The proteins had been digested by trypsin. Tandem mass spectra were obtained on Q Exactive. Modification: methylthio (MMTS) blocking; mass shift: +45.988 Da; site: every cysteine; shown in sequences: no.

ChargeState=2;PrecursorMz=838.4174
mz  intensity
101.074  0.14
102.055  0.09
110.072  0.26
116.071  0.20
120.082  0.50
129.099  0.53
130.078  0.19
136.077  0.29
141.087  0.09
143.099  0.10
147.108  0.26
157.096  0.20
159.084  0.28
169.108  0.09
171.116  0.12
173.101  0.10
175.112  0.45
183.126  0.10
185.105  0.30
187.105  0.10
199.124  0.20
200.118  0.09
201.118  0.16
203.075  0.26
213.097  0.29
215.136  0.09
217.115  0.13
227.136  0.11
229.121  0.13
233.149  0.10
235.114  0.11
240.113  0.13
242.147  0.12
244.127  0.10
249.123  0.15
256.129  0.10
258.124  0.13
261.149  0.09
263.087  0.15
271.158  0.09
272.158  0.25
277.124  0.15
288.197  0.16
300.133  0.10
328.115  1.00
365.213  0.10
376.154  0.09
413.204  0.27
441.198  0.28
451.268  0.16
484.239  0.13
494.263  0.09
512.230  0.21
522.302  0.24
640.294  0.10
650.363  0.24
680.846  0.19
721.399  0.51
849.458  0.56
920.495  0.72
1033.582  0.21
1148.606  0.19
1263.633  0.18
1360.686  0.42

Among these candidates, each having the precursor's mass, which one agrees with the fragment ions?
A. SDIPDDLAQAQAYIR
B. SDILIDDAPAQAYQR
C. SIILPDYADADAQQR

A
b and y ions with a match: 12 for A, 2 for B and 0 for C.

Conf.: very high
Peak assignments:
- 136.077: Y immonium
- 328.115: int PDD
- 413.204: b4
- 441.198: int DIPD
- 451.268: y3
- 522.302: y4
- 640.294: int PDDLAQ
- 650.363: y5
- 680.846: y12++
- 721.399: y6
- 849.458: y7
- 920.495: y8
- 1033.582: y9
- 1148.606: y10
- 1263.633: y11
- 1360.686: y12